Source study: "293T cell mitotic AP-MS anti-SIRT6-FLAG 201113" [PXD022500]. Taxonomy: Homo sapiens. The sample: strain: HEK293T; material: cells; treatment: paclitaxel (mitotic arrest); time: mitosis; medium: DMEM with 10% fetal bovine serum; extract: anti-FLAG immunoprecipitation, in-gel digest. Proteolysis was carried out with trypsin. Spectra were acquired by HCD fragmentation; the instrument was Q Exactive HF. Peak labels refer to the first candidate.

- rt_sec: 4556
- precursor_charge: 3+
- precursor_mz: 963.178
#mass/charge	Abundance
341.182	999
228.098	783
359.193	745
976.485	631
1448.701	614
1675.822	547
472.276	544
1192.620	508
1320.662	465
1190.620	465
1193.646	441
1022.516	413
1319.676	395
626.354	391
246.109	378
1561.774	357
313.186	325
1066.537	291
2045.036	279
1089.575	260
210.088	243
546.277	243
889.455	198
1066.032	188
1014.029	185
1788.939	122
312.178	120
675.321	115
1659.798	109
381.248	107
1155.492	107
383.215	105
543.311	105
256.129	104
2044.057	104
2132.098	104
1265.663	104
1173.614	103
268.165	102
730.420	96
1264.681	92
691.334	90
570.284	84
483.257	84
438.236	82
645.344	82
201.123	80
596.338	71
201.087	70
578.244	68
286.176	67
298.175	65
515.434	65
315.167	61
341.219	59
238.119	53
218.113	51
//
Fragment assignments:
312.178 y(2)
383.215 y(3)
546.277 y(4)
675.321 y(5)
889.455 y(7)
976.485 y(8)
1089.575 y(9)
1190.620 y(10)
1319.676 y(11)
1448.701 y(12)
1561.774 y(13)
1675.822 y(14)
1788.939 y(15)
2044.057 y(18)
1022.516 y(18)^2+
1066.032 y(19)^2+
246.109 b(2)
359.193 b(3)
472.276 b(4)
543.311 b(5)
228.098 b(2)-H2O
341.182 b(3)-H2O
626.354 b(6)-H2O
218.113 a(2)
201.123 internal SI
238.119 internal SPA-H2O
256.129 internal SPA
268.165 internal IAT-H2O
286.176 internal IAT
298.175 internal ISP
315.167 internal SLN
341.219 internal LNL
483.257 internal PASLN
596.338 internal PASLNL
1066.537 y(19)^2+ M+1
ID: [Carbamidomethyl]-TSIIATISPASLNLEETLSTLEYAHR, probability 0.75 / something else, probability 0.25